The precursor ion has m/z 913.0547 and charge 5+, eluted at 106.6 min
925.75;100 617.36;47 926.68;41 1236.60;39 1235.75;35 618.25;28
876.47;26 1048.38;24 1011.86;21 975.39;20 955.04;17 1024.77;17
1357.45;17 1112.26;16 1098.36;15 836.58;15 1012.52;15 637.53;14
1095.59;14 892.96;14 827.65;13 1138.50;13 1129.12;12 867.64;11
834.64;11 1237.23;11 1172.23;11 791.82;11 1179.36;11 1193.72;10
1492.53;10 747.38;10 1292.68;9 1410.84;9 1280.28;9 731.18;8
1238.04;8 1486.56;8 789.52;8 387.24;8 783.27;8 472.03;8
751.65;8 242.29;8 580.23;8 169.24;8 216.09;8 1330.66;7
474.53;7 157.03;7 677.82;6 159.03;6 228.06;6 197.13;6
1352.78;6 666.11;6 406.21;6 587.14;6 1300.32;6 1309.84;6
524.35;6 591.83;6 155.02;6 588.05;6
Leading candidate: TFLQELERYKEDNIELAFDDLEPVADDSVAAVDQASHLVR
Est. probability: 90%
Competing matches: n/a
Mods: none | Chemical formula: C200H310N52O70 | Monoisotopic mass: 4560.2296 Da | Explained intensity: 26% | Bond coverage: 9 of 39 | Neutral mass: 4560.237 Da
Peaks accounted for:
387.24,y3
406.21,y7++
524.35,y4
827.65,y16++
925.75,y8
926.68,y8 isotope
955.04,b15++
1011.86,b16++
1024.77,y9
1352.78,y13

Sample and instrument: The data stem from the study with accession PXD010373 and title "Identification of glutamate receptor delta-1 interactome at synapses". The sample under study is from Mus musculus. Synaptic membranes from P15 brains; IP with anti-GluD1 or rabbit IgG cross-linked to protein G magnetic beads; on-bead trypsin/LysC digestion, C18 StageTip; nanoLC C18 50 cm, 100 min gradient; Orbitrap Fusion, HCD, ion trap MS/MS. The sample: strain: Swiss; material: brain synaptic membrane fraction; time: postnatal day 15; extract: immunoprecipitation, on-bead tryptic digest. Enzyme used for proteolysis: trypsin. How were the spectra acquired? On Orbitrap Fusion Lumos, using HCD. Fragments were measured at unit resolution, so match them within 0.5 m/z.